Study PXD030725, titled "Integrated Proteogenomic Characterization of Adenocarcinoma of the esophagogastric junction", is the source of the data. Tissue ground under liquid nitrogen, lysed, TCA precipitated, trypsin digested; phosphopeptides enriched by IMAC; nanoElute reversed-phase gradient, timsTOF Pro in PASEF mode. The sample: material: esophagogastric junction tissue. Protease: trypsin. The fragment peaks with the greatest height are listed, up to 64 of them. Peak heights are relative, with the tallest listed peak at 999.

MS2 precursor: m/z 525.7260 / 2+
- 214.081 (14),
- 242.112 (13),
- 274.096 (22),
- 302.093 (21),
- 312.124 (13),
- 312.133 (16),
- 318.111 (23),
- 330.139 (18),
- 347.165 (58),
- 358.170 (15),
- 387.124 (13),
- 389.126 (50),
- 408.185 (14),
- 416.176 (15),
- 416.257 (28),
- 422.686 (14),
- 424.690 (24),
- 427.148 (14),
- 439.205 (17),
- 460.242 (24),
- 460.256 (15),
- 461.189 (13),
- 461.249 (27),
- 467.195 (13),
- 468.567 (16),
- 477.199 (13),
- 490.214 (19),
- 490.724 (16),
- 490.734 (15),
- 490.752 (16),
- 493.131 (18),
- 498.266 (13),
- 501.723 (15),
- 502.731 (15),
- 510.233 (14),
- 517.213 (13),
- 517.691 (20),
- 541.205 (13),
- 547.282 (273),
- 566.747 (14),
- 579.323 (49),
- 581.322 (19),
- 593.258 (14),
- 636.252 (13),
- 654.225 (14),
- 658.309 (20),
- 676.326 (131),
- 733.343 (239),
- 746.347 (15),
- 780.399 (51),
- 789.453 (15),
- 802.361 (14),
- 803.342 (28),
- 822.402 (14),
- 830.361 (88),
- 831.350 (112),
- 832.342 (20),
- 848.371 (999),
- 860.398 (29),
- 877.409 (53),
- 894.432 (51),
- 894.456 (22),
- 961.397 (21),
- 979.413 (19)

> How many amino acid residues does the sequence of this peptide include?
10 amino acid residues.

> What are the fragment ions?
ion	m/z
y3 +DGR	347.165
y5 +SL	547.282
y6 +E	676.326
y7 +G	733.343
y8 +N[Deamidated]	848.371
y8++	424.690
y9 +M	979.413
y9++	490.214
b3 +AMN[Deamidated]	318.111
y3-NH3	330.139
y6-H2O	658.309
y7-H2O++	358.170
y8-H2O	830.361
y8-NH3	831.350
y8-NH3++	416.176
y9-H2O	961.397
prec-NH3++	517.213
internal N[Deamidated]GES	389.126

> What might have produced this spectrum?
AMN[Deamidated]GESLDGR
P(correct): 99%

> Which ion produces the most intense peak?
Peak m/z 848.371 -> y8: the last 8 residues (NGESLDGR), charge 1+.

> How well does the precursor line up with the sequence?
By calculation the m/z is 525.7297, which means an error of -7.0 ppm.

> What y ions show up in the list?
y3, y5, y6, y7, y8 and y9.

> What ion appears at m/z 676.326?
Ion y6 is the peak at m/z 676.326: the last 6 residues (ESLDGR), charge 1+.